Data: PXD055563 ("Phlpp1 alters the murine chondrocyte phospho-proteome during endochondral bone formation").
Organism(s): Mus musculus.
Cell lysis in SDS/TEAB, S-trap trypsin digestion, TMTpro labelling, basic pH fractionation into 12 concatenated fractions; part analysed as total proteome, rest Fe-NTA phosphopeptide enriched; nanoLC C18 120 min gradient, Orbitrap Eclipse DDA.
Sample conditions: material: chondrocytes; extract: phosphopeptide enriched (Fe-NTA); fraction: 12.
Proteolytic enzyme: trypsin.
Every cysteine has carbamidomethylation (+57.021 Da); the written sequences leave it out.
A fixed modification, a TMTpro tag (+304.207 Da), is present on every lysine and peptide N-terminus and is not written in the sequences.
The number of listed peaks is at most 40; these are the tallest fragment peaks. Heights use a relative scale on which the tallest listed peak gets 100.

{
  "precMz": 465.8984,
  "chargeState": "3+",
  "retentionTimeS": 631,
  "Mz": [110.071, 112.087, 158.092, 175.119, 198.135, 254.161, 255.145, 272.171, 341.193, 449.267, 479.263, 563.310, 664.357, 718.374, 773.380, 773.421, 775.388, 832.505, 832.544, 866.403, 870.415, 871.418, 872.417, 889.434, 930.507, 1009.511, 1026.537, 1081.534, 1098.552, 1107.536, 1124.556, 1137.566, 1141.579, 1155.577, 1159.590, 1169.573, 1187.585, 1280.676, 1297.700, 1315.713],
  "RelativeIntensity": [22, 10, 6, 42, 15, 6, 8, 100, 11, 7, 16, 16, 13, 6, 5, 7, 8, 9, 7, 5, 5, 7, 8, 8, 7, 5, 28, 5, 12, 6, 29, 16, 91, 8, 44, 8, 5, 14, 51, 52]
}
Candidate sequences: {"SGNTHRS[Phospho]PR": "99%"}
Modified residues: phosphorylation on S7; Theoretical neutral mass: 1394.6741 Da; Precursor error: -0.5 ppm; Explained intensity: 39%; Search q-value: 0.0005; Organism: Mus musculus
Labelled peaks: y2 at 272.171 | y1 at 175.119 | b7-H3PO4 at 1026.537 | imm(H) at 110.071 | b6++ at 479.263 | b3 at 563.310 | b4 at 664.357 | y3-H3PO4 at 341.193 | imm(R-NH3) at 112.087 | y2-NH3 at 255.145 | b2 at 449.267 | y2-H2O at 254.161 | y1-NH3 at 158.092